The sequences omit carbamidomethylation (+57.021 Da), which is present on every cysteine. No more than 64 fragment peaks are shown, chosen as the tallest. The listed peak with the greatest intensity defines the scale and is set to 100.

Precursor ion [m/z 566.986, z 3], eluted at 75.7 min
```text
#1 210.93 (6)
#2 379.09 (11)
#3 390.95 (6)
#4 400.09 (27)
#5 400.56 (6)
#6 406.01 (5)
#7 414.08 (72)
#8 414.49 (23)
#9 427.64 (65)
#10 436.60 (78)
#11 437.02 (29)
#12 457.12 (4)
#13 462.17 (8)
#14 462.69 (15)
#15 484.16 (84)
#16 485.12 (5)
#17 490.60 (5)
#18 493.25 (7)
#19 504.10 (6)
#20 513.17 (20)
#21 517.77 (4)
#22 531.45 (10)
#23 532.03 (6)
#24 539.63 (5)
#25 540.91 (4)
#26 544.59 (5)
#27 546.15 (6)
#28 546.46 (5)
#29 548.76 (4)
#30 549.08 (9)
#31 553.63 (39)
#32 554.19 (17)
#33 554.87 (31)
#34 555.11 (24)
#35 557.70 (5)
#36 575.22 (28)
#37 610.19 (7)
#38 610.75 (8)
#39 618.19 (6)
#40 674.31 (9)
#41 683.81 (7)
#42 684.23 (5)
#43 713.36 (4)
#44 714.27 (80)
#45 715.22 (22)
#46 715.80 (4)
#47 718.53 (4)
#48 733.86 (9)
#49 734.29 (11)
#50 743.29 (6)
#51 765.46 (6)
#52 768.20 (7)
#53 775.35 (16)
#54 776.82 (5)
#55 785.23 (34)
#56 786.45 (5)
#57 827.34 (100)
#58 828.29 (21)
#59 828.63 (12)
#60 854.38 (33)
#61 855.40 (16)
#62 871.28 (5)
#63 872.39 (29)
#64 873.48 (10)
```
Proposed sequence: TIRPMDLPTVIESVK
Match probability: 0.99
Calculated mass: 1697.9386 Da
Share of listed intensity explained: 48%
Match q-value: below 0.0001
Precursor neutral mass: 1697.936 Da
Stretches of unproven order: T1-D6, S13-V14
Interpreted peaks: {"y4": 462.17, "y5": 575.22, "y6": 674.31, "y7": 775.35, "y8": 872.39, "y8++": 436.60, "y9++": 493.25, "b6": 714.27, "b7": 827.34, "b7++": 414.08, "b8++": 462.69, "b9++": 513.17, "b12++": 683.81, "b14++": 776.82, "y13-H2O++": 733.86, "b10-NH3++ or b10-H2O++": 554.19, "b11-NH3++ or b11-H2O++": 610.75, "b6 iso1": 715.22, "b7 iso1": 828.29, "y8 iso1": 873.48}

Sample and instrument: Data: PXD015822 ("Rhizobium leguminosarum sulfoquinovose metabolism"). The sample was taken from Rhizobium cf. leguminosarum. The study examines how Rhizobium leguminosarum metabolises sulfoquinovose by comparing whole-cell proteomes of cultures grown with and without sulfoquinovose. Five biological replicates per growth condition were analysed by label-free quantification. Protease: trypsin. The spectra come from LTQ Orbitrap Elite, and fragmentation was by CID. Fragments were measured at unit resolution, so match them within 0.5 m/z.